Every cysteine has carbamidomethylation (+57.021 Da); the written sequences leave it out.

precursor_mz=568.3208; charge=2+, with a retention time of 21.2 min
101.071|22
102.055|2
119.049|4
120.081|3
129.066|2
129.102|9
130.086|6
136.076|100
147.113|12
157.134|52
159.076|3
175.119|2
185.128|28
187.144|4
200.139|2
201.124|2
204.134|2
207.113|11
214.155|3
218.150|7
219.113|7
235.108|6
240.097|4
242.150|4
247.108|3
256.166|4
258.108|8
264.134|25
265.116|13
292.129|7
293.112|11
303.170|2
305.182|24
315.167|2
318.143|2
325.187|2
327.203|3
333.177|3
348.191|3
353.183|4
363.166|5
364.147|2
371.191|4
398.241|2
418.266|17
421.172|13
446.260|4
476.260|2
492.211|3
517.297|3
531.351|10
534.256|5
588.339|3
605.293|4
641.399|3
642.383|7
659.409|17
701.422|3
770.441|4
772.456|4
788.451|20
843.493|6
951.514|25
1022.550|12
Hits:
1) LAYEQILSAK, almost certain, 99%
PTMs: none
Elemental formula: C52H86N12O16
Precursor mass error: -1.3 ppm
Bond coverage: 9 of 9
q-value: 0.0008
Protein: Interferon-induced, double-stranded RNA-activated protein kinase (PKR, R9RIQ6)
Residues: 158-167
Organism: Pteropus alecto
Residues the ladder does not order: none
Identified fragments: 101.071 = imm. Q | 102.055 = imm. E | 129.102 = y1-H2O | 130.086 = y1-NH3 | 136.076 = imm. Y | 147.113 = y1 | 157.134 = a2 | 159.076 = int. SA | 185.128 = b2 | 200.139 = y2-H2O | 201.124 = y2-NH3 | 207.113 = int. AY-CO | 214.155 = int. QI-CO | 218.150 = y2 | 235.108 = int. AY | 240.097 = int. EQ-H2O | 242.150 = int. QI | 258.108 = int. EQ | 265.116 = int. YE-CO | 293.112 = int. YE | 305.182 = y3 | 348.191 = b3 | 353.183 = int. EQI-H2O | 364.147 = int. AYE | 371.191 = int. EQI | 418.266 = y4 | 421.172 = int. YEQ | 476.260 = y8^2+ | 492.211 = int. AYEQ | 531.351 = y5 | 534.256 = int. YEQI | 605.293 = b5 | 641.399 = y6-H2O | 642.383 = y6-NH3 | 659.409 = y6 | 770.441 = y7-H2O | 788.451 = y7 | 951.514 = y8 | 1022.550 = y9

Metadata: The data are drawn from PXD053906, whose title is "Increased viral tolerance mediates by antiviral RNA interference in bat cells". Species of origin: Pteropus alecto. The proteins had been digested by trypsin. Instrument: Q Exactive HF; fragmentation: HCD.